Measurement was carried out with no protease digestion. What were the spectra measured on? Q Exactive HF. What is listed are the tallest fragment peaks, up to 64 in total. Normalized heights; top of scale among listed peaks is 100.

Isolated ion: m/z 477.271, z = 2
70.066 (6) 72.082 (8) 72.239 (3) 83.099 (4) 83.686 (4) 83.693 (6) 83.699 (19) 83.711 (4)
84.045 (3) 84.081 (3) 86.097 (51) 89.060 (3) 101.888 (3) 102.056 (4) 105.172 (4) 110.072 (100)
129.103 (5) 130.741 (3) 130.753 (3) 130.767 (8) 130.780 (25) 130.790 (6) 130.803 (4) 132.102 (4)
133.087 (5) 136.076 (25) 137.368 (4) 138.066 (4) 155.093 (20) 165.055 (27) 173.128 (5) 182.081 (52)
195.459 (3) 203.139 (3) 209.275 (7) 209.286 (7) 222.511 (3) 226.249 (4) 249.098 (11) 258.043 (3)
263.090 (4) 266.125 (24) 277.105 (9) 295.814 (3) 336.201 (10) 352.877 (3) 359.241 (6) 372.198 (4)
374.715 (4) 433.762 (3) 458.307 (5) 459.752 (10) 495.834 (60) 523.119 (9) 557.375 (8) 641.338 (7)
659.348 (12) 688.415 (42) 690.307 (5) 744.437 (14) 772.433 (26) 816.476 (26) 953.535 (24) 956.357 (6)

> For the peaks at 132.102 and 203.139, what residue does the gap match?
The gap equals 71.037 and corresponds to alanine (A), which has a residue mass of 71.037.

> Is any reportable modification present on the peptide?
No, none to report.

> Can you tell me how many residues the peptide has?
It has 8 residues.

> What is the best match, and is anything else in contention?
- HQMVVRAL: confident

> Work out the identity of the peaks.
132.102 y1 +L
203.139 y2 +A
359.241 y3 +R
458.307 y4 +V
557.375 y5 +V
688.415 y6 +M
816.476 y7 +Q
266.125 b2 +HQ
336.201 y6-NH3^2
249.098 b2-NH3
953.535 precursor
72.082 imm(V)
84.045 imm(Q-NH3)
86.097 imm(L/I)
110.072 imm(H)

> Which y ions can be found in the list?
y1, y2, y3, y4, y5, y6 and y7.

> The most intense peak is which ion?
The annotation at m/z 110.072 is imm(H), which stands for the immonium ion of histidine.

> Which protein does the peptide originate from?
Hematopoietic SH2 domain-containing protein (HSH2D, Q96JZ2), residues 310 to 317.